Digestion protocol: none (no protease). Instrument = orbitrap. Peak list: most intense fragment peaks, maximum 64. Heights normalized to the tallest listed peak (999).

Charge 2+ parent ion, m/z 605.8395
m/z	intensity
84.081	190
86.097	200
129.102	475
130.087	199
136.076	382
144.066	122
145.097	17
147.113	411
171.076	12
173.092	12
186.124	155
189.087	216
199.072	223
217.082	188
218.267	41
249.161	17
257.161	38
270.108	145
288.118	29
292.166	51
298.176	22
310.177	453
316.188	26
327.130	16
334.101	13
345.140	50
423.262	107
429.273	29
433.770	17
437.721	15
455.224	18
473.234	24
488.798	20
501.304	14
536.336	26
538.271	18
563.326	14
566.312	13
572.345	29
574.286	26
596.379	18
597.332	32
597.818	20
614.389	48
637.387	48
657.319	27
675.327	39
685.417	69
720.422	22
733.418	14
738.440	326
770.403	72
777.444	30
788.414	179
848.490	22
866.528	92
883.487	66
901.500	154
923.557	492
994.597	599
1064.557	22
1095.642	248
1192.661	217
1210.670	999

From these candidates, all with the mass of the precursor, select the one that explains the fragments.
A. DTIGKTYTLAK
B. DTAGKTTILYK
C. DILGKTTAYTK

Answer: B, DTAGKTTILYK.

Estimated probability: 99%
Fragment ions: y1 at 147.11, y2 at 310.18, y3 at 423.26, y4 at 536.34, y5 at 637.39, y6 at 738.44, y7 at 866.53, y7^2 at 433.77, y8 at 923.56, y9 at 994.60, y10 at 1095.64, b2 at 217.08, b3 at 288.12, b4 at 345.14, b5 at 473.23, b6 at 574.29, b7 at 675.33, b8 at 788.41, b9 at 901.50, b10 at 1064.56, y1-18 at 129.10, y1-17 at 130.09, y2-18 at 292.17, y6-18 at 720.42, y9-18^2 at 488.80, b2-18 at 199.07, b3-18 at 270.11, b4-18 at 327.13, b5-18 at 455.22, b7-18 at 657.32, b8-18 at 770.40, b9-18 at 883.49, a2 at 189.09, parent-17^2 at 597.33, parent at 1210.67, internal-TA-28 at 145.10, internal-TA at 173.09, internal-GK at 186.12, internal-AGK at 257.16, internal-TTI-18 at 298.18, internal-TTI at 316.19, internal-TTIL at 429.27, imm. K-17 at 84.08, imm. L/I at 86.10, imm. Y at 136.08